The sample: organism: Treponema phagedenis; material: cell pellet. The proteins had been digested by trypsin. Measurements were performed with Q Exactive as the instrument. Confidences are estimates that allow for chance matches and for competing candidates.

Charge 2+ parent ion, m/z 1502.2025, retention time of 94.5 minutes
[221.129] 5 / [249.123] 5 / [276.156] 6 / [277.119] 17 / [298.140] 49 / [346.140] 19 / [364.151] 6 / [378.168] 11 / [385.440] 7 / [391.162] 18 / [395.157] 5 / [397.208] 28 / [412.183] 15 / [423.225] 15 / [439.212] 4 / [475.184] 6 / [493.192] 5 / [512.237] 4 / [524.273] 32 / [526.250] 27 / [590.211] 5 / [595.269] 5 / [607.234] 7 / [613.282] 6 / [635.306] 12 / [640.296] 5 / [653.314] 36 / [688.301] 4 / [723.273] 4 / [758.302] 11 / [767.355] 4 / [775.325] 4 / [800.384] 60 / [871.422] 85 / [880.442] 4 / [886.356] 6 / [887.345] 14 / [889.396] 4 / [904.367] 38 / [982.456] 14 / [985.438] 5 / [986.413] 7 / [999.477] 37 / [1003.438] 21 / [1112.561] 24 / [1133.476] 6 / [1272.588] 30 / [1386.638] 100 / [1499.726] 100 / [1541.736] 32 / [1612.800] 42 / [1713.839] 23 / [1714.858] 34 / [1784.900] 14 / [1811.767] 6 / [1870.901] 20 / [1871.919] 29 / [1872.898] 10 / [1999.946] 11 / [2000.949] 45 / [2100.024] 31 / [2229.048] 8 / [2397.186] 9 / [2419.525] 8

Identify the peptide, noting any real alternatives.
DTFENPAEVESATLLNC(+57.02)LQAFETFEK, 0.99

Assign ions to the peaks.
221.129 internal-TF-CO | 249.123 internal-TF | 276.156 y2 | 277.119 internal-FE | 298.140 internal-PAE | 346.140 b3-H2O | 364.151 b3 | 378.168 internal-TFE | 391.162 internal-FEN | 397.208 internal-PAEV | 412.183 internal-ENPA | 423.225 y3 | 475.184 b4-H2O | 493.192 b4 | 524.273 y4 | 526.250 internal-PAEVE | 590.211 b5-NH3 | 607.234 b5 | 613.282 internal-PAEVES | 635.306 y5-H2O | 653.314 y5 | 758.302 b7-NH3 | 775.325 b7 | 800.384 y6 | 871.422 y7 | 886.356 b8-H2O | 887.345 b8-NH3 | 904.367 b8 | 982.456 y8-NH3 | 985.438 b9-H2O | 986.413 b9-NH3 | 999.477 y8 | 1003.438 b9 | 1112.561 y9 | 1272.588 y10 | 1386.638 y11 | 1499.726 y12 | 1612.800 y13 | 1713.839 y14 | 1784.900 y15 | 1871.919 y16 | 2000.949 y17 | 2100.024 y18 | 2229.048 y19 | 2397.186 y21